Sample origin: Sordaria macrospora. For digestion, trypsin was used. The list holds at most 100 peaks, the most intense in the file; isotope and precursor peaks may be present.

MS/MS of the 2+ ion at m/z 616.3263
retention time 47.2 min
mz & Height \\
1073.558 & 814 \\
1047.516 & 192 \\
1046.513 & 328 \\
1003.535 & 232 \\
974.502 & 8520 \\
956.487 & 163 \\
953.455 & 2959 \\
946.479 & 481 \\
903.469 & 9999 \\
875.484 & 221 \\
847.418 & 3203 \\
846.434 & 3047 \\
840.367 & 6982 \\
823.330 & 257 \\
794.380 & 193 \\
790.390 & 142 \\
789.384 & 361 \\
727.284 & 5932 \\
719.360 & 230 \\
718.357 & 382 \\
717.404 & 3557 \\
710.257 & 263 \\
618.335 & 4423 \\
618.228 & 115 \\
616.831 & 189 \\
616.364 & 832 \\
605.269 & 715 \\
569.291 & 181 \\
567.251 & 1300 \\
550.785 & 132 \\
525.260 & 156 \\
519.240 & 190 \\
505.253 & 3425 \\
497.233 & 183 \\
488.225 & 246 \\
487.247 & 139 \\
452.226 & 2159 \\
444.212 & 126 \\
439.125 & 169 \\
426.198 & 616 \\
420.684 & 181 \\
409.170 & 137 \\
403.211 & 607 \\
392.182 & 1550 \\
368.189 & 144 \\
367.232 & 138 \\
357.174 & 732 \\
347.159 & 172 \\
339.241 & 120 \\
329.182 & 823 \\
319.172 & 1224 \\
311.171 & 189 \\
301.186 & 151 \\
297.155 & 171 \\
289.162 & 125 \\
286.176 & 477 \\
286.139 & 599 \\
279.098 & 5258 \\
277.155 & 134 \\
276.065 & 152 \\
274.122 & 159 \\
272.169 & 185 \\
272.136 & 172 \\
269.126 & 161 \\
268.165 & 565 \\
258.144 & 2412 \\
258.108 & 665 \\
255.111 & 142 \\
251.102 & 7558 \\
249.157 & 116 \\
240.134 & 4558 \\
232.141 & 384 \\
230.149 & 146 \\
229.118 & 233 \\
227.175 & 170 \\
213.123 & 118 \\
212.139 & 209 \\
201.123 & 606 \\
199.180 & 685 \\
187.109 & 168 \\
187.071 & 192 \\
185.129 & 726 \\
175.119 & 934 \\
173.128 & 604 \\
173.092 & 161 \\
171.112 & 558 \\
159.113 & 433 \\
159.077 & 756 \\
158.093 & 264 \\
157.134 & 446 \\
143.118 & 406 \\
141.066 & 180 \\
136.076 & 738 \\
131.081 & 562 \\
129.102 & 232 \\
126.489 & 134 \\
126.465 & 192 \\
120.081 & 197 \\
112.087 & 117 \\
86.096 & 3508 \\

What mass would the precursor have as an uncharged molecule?
1230.638 Da, from (m/z − 1.00728) × 2.

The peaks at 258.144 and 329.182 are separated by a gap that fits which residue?
Delta = 71.038; match: alanine (A) (residue mass 71.037).

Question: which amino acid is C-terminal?
Arginine, written R.

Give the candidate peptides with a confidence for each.
ASVAGEVLWSGR, confident

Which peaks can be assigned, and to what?
903.469 [y8]; 974.502 [y9]; 240.134 [b3-H2O]; 618.335 [y5]; 717.404 [y6]; 86.096 [Imm-L/I]; 505.253 [y4]; 258.144 [b3]; 319.172 [y3]; 175.119 [y1]; 329.182 [b4]; 159.077 [b2]; 357.174 [internal VAGE]; 258.108 [internal AGE]; 201.123 [internal EV-CO]; 286.139 [internal GEV]; 131.081 [a2]; 171.112 [internal VA]; 159.113 [internal SV-CO]; 143.118 [internal VA-CO]; 232.141 [y2]; 158.093 [y1-NH3]; 488.225 [y4-NH3]; 229.118 [internal EV]; 187.071 [internal GE]; 311.171 [b4-H2O]; 497.233 [b6-H2O]; 141.066 [b2-H2O]; 187.109 [internal SV]; 956.487 [y9-H2O]; 301.186 [a4]; 230.149 [a3]; 368.189 [b5-H2O]; 487.247 [y4-H2O]; 112.087 [Imm-R-NH3]
Another precursor seems to contribute: IATVGALSDMPR (2+), giving 185.129 [b2]; 272.169 [y2]; 286.176 [b3]; 403.211 [y3]; 605.269 [y5]; 718.357 [y6]